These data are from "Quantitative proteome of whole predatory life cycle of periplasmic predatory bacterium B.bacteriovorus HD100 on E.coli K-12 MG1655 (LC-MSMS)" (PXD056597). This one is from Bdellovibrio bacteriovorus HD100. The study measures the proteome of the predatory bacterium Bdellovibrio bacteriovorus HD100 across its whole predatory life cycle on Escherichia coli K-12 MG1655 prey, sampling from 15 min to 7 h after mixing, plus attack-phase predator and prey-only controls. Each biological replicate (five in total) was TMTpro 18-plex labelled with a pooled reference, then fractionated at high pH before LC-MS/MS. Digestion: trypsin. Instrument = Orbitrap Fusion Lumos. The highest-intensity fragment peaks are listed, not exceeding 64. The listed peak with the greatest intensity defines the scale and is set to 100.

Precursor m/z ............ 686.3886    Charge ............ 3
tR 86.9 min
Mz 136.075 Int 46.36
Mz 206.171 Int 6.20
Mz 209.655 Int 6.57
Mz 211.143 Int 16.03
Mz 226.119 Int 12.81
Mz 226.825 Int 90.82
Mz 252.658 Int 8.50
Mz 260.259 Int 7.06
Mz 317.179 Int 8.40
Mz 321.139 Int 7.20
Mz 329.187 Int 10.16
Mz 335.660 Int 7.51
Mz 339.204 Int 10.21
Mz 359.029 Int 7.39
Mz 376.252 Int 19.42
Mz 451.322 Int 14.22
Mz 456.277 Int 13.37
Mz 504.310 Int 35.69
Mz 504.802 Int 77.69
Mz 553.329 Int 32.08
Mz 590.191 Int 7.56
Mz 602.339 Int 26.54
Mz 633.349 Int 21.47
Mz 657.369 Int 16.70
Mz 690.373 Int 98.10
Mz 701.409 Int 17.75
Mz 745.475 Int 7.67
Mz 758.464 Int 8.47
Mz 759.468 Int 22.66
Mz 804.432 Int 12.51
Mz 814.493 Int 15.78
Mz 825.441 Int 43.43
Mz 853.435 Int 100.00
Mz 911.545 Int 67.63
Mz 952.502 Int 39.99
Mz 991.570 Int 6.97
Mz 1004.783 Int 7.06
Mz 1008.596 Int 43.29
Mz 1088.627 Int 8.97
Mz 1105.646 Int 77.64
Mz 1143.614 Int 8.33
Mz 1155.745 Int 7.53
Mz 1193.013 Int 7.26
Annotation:
136.075 immonium Y
211.143 internal-PL
376.252 b_1
456.277 y_8²⁺
504.310 b_2
504.802 y_9²⁺
553.329 y_10²⁺
602.339 y_5
633.349 b_3
690.373 b_4
701.409 y_6
814.493 y_7
825.441 a_5
853.435 b_5
911.545 y_8
952.502 b_6
991.570 y_9-NH3
1008.596 y_9
1088.627 y_10-NH3
1105.646 y_10
Suggested sequence: (+304.21)-AQEGYVPPPLVGIWAR
Estimated probability: 99%
Error: +0.5 ppm
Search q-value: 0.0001
Neutral mass: 2056.144 Da
Order not fixed by the main ion series: G12-R16